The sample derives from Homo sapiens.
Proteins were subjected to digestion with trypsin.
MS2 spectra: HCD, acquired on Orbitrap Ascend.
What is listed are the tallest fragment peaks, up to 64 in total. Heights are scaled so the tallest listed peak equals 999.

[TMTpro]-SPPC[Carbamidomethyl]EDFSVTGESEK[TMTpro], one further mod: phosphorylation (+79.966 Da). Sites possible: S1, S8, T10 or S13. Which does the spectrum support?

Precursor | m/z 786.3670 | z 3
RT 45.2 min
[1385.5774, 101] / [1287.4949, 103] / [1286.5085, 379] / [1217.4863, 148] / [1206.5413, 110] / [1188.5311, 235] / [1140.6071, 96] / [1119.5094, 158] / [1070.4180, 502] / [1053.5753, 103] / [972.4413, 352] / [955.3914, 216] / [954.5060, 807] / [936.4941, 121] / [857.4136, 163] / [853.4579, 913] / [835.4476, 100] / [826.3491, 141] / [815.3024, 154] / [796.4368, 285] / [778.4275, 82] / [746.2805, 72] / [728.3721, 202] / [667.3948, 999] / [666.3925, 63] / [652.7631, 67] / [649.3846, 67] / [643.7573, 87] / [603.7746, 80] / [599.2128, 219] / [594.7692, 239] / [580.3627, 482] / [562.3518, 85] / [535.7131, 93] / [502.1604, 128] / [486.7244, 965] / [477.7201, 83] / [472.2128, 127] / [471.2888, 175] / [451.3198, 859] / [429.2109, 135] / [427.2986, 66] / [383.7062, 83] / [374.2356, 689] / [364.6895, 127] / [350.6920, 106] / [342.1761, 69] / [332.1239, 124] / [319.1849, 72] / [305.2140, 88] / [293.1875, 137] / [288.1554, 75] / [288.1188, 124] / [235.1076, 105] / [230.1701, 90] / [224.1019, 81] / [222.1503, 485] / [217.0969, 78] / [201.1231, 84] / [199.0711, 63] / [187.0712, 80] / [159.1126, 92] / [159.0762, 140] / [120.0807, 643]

The modification sits at S1, so the peptide is [TMTpro]-S[Phospho]PPC[Carbamidomethyl]EDFSVTGESEK[TMTpro]. Modification at S1 explains b5 at 955.3914, b6 at 1070.4180 and b7 at 1217.4863; modification at S8 does not. Placement on S1 fits y6 at 954.5060, b5 at 955.3914 and b6 at 1070.4180; placement on T10 does not. S1, not S13, is consistent with y3 at 667.3948, y5 at 853.4579 and y6 at 954.5060.

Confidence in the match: near certain, 99%
Interpreted peaks:
m/z 451.3198: y1
m/z 580.3627: y2
m/z 667.3948: y3
m/z 796.4368: y4
m/z 853.4579: y5
m/z 954.5060: y6
m/z 1053.5753: y7
m/z 1140.6071: y8
m/z 472.2128: b1
m/z 826.3491: b4
m/z 955.3914: b5
m/z 1070.4180: b6
m/z 1217.4863: b7
m/z 562.3518: y2-H2O
m/z 649.3846: y3-H2O
m/z 778.4275: y4-H2O
m/z 835.4476: y5-H2O
m/z 936.4941: y6-H2O
m/z 471.2888: b2-H3PO4
m/z 728.3721: b4-H3PO4
m/z 857.4136: b5-H3PO4
m/z 972.4413: b6-H3PO4
m/z 1119.5094: b7-H3PO4
m/z 1206.5413: b8-H3PO4
m/z 1286.5085: b8-H2O
m/z 1385.5774: b9-H2O
m/z 159.0762: internal-TG
m/z 187.0712: internal-GE
m/z 201.1231: internal-VT
m/z 217.0969: internal-FS-H2O
m/z 235.1076: internal-FS
m/z 288.1188: internal-TGE
m/z 288.1554: internal-SVT
m/z 502.1604: internal-PC[Carbamidomethyl]ED
m/z 599.2128: internal-PPC[Carbamidomethyl]ED
m/z 746.2805: internal-PPC[Carbamidomethyl]EDF
m/z 120.0807: Imm-F
m/z 305.2140: whole tag